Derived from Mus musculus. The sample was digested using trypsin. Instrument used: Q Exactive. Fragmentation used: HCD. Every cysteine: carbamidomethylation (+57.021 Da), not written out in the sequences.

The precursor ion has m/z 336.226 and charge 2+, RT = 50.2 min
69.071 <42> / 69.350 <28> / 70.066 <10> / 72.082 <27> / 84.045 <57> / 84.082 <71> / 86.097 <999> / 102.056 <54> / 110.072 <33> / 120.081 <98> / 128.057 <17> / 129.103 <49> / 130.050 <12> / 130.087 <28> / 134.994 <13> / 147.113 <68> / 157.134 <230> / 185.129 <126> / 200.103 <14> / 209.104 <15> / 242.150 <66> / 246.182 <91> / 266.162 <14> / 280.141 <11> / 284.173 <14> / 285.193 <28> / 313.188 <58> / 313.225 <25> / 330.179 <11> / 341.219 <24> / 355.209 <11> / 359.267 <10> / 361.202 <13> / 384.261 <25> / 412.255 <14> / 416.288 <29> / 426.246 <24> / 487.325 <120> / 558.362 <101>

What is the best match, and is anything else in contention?
IAAGLVK
Confidence in the match: firm, 99%

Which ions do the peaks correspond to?
Imm-V (72.08) | Imm-K-NH3 (84.08) | Imm-L/I (86.10) | y1-H2O (129.10) | y1-NH3 (130.09) | y1 (147.11) | a2 (157.13) | b2 (185.13) | int. AAG (200.10) | int. AGL (242.15) | y2 (246.18) | a4 (285.19) | b4 (313.19) | int. AGLV (341.22) | y3 (359.27) | y4 (416.29) | y5 (487.33) | y6 (558.36)

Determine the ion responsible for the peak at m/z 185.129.
m/z 185.129 is due to b2, that is, the first 2 residues (IA), charge 1+.

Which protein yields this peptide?
Aldo-keto reductase family 1, member C19 (Akr1c19, G3X9Y6), residues 69 to 75.